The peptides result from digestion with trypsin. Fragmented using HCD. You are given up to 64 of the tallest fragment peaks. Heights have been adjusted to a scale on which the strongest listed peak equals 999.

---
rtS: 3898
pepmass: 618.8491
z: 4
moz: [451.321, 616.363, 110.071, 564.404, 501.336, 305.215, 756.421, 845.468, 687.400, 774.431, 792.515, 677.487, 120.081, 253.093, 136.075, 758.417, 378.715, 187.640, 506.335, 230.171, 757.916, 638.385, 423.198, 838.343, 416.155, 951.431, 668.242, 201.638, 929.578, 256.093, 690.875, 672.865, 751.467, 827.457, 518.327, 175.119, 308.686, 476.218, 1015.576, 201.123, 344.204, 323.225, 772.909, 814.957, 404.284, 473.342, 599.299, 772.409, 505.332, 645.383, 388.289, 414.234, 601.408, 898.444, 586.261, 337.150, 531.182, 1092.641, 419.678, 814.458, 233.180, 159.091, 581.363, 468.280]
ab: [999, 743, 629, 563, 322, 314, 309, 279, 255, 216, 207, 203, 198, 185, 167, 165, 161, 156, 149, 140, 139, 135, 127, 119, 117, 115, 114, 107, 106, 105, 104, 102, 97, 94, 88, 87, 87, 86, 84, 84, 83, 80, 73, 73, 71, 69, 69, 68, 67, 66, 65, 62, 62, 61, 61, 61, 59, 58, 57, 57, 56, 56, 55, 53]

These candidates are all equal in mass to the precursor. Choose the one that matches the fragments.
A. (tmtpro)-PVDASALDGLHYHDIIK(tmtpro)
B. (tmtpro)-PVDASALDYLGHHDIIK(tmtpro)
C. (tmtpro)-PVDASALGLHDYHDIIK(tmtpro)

(tmtpro)-PVDASALGLHDYHDIIK(tmtpro), option C. b and y ions matched in the spectrum: 17 for A, 15 for B and 19 for C.

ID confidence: almost certain, 99%
Annotation:
- imm H, 110.071
- imm Y, 136.075
- int. HD, 253.093
- tag ion, 305.215
- int. HDY, 416.155
- int. GLHD, 423.198
- y1+, 451.321
- a2+, 473.342
- b2+, 501.336
- int. DYHD, 531.182
- y2+, 564.404
- b14+++, 599.299
- b3+, 616.363
- y8++, 672.865
- y3+, 677.487
- b4+, 687.400
- b11++, 690.875
- b5-H2O+, 756.421
- y10++, 757.916
- y10++ iso1, 758.417
- b12++, 772.409
- b12++ iso1, 772.909
- b5+, 774.431
- y4+, 792.515
- y11++, 814.458
- y11++ iso1, 814.957
- b6-H2O+, 827.457
- b6+, 845.468
- b14++, 898.444
- y5+, 929.578
- b8+, 1015.576
- y6+, 1092.641